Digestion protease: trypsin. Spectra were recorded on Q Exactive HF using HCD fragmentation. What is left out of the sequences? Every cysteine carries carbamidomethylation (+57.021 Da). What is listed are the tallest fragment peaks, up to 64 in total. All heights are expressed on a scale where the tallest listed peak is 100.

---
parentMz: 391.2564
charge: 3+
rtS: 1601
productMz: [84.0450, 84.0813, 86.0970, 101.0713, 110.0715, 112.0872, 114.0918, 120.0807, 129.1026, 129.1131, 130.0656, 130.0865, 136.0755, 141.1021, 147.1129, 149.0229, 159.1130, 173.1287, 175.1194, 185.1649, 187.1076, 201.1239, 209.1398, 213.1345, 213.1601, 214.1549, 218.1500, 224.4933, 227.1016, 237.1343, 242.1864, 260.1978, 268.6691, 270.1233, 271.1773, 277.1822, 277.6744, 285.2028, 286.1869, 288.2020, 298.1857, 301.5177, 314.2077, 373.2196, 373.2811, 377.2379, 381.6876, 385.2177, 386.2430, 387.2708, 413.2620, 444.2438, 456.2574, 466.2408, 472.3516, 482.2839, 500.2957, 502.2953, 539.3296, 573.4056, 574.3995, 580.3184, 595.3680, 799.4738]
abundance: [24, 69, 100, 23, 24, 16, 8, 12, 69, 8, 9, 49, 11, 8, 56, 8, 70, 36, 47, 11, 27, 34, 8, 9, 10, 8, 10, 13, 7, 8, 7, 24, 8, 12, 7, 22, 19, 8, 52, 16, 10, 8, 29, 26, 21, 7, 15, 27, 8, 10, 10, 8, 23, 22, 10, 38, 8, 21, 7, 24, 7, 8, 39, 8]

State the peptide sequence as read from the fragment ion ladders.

The precursor at m/z 391.2564 with charge 3+ has a neutral mass of 1170.747 Da.

y ions, from the C-terminus, starting at water plus a proton (19.018):
y1 147.1129: +128.0951 = K
y2 260.1978: +113.0849 = L/I
y3 373.2811: +113.0833 = L/I
y4 472.3516: +99.0705 = V
y5 573.4056: +101.0540 = T
What is left from the last y ion to MH+: 598.35 = a stretch of undetermined residues

The b series goes from the N-terminus, and its starting value is a proton (1.007):
b2 285.2028: +284.1955 = tentatively K + R, order unknown
b3 413.2620: +128.0592 = Q
b4 500.2957: +87.0337 = S
b? 799.4738: +299.1781 = tentatively L/I + W, order unknown
Last b ion to MH+ minus water: 354.27 = a stretch of undetermined residues

b 500.2957 plus y 573.4056 differs from the neutral mass plus two protons by 99.06 = V

From these steps alone: <gap 284.1955>QSVTVLLK. I and L are not distinguished.

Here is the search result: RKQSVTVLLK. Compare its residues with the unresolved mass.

The gap of 284.1955 is RK, calculated 284.196.
Whole peptide: calculated 1170.745 Da, measured 1170.747.

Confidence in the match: 0.99
Marked peaks: 84.0450 [immonium Q-NH3] | 84.0813 [immonium K-NH3] | 86.0970 [immonium L/I] | 101.0713 [immonium Q] | 112.0872 [immonium R-NH3] | 129.1026 [y1-H2O] | 129.1131 [a1] | 130.0865 [y1-NH3] | 147.1129 [y1] | 242.1864 [y2-H2O] | 260.1978 [y2] | 285.2028 [b2] | 314.2077 [int TVL] | 373.2811 [y3] | 413.2620 [b3] | 472.3516 [y4] | 482.2839 [b4-H2O] | 500.2957 [b4] | 573.4056 [y5] | 799.4738 [b7]